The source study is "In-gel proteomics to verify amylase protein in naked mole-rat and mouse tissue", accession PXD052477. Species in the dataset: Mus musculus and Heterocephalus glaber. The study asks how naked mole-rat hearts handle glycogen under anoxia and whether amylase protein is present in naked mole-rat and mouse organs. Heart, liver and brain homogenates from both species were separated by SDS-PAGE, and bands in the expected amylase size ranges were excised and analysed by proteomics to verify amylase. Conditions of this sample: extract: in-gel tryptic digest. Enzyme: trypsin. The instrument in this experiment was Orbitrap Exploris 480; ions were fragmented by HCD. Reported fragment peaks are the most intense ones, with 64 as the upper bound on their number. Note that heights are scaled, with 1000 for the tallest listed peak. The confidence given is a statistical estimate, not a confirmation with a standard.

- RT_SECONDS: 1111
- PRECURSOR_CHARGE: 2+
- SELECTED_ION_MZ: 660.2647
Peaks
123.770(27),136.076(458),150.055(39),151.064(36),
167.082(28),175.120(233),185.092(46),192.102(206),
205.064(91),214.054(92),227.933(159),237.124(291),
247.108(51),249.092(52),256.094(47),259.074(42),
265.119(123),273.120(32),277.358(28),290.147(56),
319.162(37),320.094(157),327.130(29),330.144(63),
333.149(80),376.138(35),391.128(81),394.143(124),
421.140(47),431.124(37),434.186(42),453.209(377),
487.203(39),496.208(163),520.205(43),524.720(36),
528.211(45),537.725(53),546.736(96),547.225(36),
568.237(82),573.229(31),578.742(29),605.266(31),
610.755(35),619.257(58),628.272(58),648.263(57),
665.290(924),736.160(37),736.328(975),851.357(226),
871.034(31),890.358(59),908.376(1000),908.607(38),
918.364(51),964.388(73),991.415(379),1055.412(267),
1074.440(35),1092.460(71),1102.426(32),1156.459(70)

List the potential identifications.
YTM(+15.99)GDAPDYDR (0.99)

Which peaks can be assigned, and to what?
y1 at 175.120 | y2 at 290.147 | y3 at 453.209 | y4 at 568.237 | y5 at 665.290 | y5 2+ at 333.149 | y6 at 736.328 | y7 at 851.357 | y8 at 908.376 | y9 at 1055.412 | y9 2+ at 528.211 | y10 at 1156.459 | b2 at 265.119 | y2-NH3 at 273.120 | y5-NH3 at 648.263 | y8-H2O at 890.358 | y9-CH4SO at 991.415 | y9-CH4SO 2+ at 496.208 | y10-CH4SO at 1092.460 | b2-H2O at 247.108 | b3-H2O at 394.143 | b5-CH4SO at 520.205 | a2 at 237.124 | internal M(+15.99)G at 205.064 | internal TM(+15.99) at 249.092 | internal M(+15.99)GD at 320.094 | internal M(+15.99)GDA at 391.128 | internal TM(+15.99)GD at 421.140 | Imm-Y at 136.076

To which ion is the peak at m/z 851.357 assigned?
m/z 851.357 = y7; the last 7 residues (DAPDYDR), charge 1+.

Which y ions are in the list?
y1, y2, y3, y4, y5, y6, y7, y8, y9 and y10.

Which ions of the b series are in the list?
b2.